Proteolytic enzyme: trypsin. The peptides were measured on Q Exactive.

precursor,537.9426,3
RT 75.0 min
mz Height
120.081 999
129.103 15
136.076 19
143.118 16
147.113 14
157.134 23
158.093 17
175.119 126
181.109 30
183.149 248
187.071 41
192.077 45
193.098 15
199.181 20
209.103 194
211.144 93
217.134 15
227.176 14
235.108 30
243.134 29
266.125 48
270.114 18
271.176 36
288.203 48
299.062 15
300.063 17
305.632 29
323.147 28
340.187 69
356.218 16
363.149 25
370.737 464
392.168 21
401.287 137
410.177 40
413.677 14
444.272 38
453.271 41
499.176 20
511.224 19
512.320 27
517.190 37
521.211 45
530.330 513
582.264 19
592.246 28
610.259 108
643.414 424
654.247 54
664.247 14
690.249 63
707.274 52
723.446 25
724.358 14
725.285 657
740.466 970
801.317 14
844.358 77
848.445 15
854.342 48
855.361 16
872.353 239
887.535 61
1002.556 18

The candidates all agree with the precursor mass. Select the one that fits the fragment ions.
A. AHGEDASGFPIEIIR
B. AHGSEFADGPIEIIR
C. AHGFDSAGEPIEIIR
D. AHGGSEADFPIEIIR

D, that is, AHGGSEADFPIEIIR. Series b and y, matched ions: 14 for A, 10 for B, 10 for C and 20 for D.

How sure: 0.99
Peak assignments: F immonium (120.081), y1-NH3 (158.093), y1 (175.119), a2 (181.109), PI-CO internal (183.149), AD internal (187.071), II-CO internal (199.181), b2 (209.103), PI internal (211.144), II internal (227.176), IE internal (243.134), b3 (266.125), b6++ (270.114), y2-NH3 (271.176), y2 (288.203), b7++ (305.632), b4 (323.147), PIE internal (340.187), IEI internal (356.218), b8++ (363.149), y6++ (370.737), b5-H2O (392.168), y3 (401.287), b5 (410.177), y7++ (444.272), PIEI internal (453.271), y4-H2O (512.320), b6-H2O (521.211), y4 (530.330), a7 (582.264), b7-H2O (592.246), b7 (610.259), y5 (643.414), b8-H2O (707.274), y6-NH3 (723.446), b8 (725.285), y6 (740.466), a9 (844.358), b9-H2O (854.342), b9 (872.353), y7 (887.535), y8 (1002.556)